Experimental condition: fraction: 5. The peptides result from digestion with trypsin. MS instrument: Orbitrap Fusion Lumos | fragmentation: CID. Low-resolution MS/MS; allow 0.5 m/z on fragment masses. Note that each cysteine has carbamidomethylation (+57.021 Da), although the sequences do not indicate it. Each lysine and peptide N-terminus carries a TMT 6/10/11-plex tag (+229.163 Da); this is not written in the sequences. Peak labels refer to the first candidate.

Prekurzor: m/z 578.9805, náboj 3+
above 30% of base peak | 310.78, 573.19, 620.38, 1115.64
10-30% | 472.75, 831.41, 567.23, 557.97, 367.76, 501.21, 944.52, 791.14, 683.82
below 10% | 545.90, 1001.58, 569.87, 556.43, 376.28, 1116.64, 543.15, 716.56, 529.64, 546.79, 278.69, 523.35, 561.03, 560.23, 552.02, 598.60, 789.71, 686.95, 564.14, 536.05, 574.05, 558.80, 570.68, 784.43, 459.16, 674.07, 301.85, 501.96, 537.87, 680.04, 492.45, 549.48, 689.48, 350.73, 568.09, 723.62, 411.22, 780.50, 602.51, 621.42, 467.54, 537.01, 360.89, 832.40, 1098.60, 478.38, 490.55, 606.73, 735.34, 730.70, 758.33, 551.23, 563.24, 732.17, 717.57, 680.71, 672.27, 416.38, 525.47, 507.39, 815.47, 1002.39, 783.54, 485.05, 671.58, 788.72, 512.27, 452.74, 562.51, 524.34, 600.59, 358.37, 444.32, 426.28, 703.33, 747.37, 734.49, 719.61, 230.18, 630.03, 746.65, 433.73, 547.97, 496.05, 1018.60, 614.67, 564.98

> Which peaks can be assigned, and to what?
y1 = 376.28 | y2 = 523.35 | y3 = 620.38 | y3++ = 310.78 | y4 = 734.49 | y4++ = 367.76 | y6++ = 452.74 | b3 = 556.43 | b5 = 831.41 | b6 = 944.52 | b6++ = 472.75 | b7 = 1001.58 | b8 = 1115.64 | b7++ or y7-H2O++ = 501.21 | prec-H2O+++ = 573.19 | y2 13C = 524.34 | y3 13C = 621.42 | b5 13C = 832.40 | b7 13C = 1002.39 | b8 13C = 1116.64

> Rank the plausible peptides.
QVVCDLGNPM(ox)K - 0.99

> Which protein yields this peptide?
Integrin alpha-V (ITGAV, P06756), residues 708 to 718.